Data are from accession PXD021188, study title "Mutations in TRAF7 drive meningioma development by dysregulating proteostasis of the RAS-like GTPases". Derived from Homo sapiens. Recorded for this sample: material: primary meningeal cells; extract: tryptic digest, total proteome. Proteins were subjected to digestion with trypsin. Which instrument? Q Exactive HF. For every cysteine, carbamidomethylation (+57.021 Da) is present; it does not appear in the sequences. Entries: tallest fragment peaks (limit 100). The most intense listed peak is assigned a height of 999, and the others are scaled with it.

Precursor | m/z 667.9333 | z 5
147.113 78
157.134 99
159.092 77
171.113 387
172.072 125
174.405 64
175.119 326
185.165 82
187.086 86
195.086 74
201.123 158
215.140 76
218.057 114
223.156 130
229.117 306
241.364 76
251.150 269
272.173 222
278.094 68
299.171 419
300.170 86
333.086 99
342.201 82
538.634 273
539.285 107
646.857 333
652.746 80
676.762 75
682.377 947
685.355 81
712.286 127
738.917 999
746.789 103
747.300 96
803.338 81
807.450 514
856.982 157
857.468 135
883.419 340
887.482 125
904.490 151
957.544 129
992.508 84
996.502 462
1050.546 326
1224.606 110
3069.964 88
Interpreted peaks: 175.119 -> y1, 272.173 -> y2, 904.490 -> y7, 646.857 -> y10 2+, 682.377 -> y11 2+, 738.917 -> y12 2+, 807.450 -> y13 2+, 538.634 -> y13 3+, 856.982 -> y14 2+, 171.113 -> b2, 299.171 -> b3, 676.762 -> b12 2+, 712.286 -> b13 2+, 887.482 -> y7-NH3, 746.789 -> b14-H2O 2+, 803.338 -> b15-H2O 2+, 195.086 -> int HG, 201.123 -> int SL, 218.057 -> int GC, 223.156 -> int HL-CO, 251.150 -> int HL, 333.086 -> int DGC
Likeliest peptide: GLQMHGQHDGCMASLVHLAFQIYEALRPR
Probability correct: 0.90
Formula: C145H227N45O40S3
Calculated mass: 3334.6274 Da
Mass error: +0.8 ppm
Matched intensity: 65%
Bonds covered: 12 of 28
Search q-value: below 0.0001
From protein: Exportin-5 (XPO5, Q9HAV4)
Position in protein: 1079-1107
Protein's organism: Homo sapiens
Observed mass: 3334.630 Da
Residues the ladder does not order: G1-L2, M4-M12, S14-L15, F20-I22, Y23-R27